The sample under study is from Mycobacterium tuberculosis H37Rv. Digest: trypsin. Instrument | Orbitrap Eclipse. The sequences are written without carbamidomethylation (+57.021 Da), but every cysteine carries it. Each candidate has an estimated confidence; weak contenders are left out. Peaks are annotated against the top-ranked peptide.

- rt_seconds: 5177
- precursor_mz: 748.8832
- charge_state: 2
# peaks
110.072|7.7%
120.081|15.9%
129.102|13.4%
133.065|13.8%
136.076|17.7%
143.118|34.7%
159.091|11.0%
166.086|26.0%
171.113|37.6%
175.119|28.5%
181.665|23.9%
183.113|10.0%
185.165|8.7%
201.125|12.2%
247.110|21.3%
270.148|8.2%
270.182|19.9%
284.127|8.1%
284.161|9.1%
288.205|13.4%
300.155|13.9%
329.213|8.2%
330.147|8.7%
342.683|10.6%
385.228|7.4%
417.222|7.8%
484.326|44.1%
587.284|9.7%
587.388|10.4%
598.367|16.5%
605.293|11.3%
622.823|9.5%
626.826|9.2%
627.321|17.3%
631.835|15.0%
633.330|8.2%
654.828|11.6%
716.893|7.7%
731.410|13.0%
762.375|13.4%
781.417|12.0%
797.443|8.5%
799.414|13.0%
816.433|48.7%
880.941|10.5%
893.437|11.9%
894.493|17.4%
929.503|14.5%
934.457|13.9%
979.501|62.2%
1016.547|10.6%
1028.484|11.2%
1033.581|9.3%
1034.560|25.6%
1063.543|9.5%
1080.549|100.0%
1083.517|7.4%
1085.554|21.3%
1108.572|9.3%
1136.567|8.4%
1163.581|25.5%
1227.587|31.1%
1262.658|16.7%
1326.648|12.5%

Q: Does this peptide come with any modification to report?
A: Yes, specifically oxidation on M4 and dioxidation on W7.

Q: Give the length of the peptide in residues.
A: Its length is 12 residues.

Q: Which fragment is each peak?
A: 175.119 = y1+ +R, 288.205 = y2+ +L, 484.326 = y4+ +PV, 598.367 = y5+ +N, 816.433 = y6+ +W(diox), 979.501 = y7+ +Y, 1080.549 = y8+ +T, 1227.587 = y9+ +M(ox), 1326.648 = y10+ +V, 171.113 = b2+ +AV, 270.182 = b3+ +V, 417.222 = b4+ +M(ox), 799.414 = y6-NH3+, 1163.581 = y9-CH4SO+, 605.293 = y9-H2O++, 1262.658 = y10-CH4SO+, 654.828 = y10-H2O++, 143.118 = a2+, 247.110 = internal-VM(ox), 136.076 = Imm-Y, 159.091 = Imm-W

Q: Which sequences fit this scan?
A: AVVM(ox)TYW(diox)NPVLR - 90%